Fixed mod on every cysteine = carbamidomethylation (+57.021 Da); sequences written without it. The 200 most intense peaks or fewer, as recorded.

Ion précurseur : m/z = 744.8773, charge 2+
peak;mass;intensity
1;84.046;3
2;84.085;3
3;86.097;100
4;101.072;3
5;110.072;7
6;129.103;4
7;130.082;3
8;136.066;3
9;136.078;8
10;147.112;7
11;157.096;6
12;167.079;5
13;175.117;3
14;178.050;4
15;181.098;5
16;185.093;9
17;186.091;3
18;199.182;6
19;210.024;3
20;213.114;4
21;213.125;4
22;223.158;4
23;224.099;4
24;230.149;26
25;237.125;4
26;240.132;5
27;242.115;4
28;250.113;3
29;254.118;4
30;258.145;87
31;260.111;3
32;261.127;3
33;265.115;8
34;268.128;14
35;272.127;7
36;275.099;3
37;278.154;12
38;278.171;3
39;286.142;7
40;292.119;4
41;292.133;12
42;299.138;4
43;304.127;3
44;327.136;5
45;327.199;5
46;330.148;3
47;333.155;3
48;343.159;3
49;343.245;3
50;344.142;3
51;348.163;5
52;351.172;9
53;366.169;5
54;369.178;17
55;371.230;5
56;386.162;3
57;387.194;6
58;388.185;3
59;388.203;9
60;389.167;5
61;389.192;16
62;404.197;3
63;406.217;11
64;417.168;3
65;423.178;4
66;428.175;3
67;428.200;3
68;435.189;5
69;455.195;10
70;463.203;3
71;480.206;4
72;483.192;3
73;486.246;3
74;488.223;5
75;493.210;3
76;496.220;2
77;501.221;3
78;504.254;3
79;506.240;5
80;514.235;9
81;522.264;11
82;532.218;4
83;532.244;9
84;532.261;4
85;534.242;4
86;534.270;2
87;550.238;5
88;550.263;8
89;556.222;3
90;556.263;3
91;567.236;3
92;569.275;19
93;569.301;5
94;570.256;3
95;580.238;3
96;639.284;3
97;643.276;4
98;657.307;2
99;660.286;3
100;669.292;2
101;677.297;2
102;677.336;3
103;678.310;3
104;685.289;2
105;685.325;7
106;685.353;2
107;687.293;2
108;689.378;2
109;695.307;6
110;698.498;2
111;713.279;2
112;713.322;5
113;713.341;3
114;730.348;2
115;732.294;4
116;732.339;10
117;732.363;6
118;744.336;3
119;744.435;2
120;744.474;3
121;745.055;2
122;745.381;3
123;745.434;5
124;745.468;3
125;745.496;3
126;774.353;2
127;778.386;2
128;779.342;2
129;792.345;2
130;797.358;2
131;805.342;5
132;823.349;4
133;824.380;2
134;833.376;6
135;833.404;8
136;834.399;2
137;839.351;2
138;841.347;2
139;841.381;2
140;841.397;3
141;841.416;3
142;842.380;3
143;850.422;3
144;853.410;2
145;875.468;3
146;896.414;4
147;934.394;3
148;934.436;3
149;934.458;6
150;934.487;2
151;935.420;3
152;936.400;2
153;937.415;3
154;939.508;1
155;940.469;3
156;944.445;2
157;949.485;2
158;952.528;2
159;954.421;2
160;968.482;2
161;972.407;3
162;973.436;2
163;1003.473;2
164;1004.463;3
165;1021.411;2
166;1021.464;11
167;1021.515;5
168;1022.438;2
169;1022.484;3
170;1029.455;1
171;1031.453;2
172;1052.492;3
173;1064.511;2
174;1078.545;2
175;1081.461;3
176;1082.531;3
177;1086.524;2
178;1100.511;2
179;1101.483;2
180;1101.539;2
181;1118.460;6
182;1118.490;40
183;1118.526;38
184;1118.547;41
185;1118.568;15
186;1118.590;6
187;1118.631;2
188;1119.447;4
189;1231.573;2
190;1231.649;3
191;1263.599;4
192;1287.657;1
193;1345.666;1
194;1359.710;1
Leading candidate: SGIIPSTTYYQMK (0.99)
Chemical formula: C67H105N15O21S; Calculated mass: 1487.7330 Da; Precursor error: +4.7 ppm; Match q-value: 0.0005
Fragment assignments: 84.046: Imm-Q-NH3, 86.097: Imm-L/I, 101.072: Imm-Q, 129.103: y1-H2O, 136.078: Imm-Y, 147.112: y1, 157.096: internal-PS-CO, 167.079: internal-PS-H2O, 185.093: internal-PS, 230.149: a3, 237.125: internal-TY-CO, 240.132: b3-H2O, 258.145: b3, 260.111: internal-QM, 261.127: y2-NH3, 265.115: internal-TY, 268.128: internal-PST-H2O, 278.154: y2, 286.142: internal-PST, 292.133: internal-YQ, 299.138: internal-YY-CO, 327.136: internal-YY, 366.169: internal-TTY, 371.230: b4, 387.194: internal-PSTT, 388.203: y3-H2O, 389.192: y3-NH3, 406.217: y3, 455.195: internal-YYQ, 569.275: y4, 713.322: internal-PSTTYY, 732.339: y5, 833.376: y6, 934.458: y7, 1003.473: y8-H2O, 1004.463: y8-NH3, 1021.464: y8, 1022.484: y8 isotope, 1100.511: y9-H2O, 1101.483: y9-NH3, 1118.526: y9

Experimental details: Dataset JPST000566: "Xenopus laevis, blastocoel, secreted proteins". Sample from Xenopus laevis. Digestion: trypsin.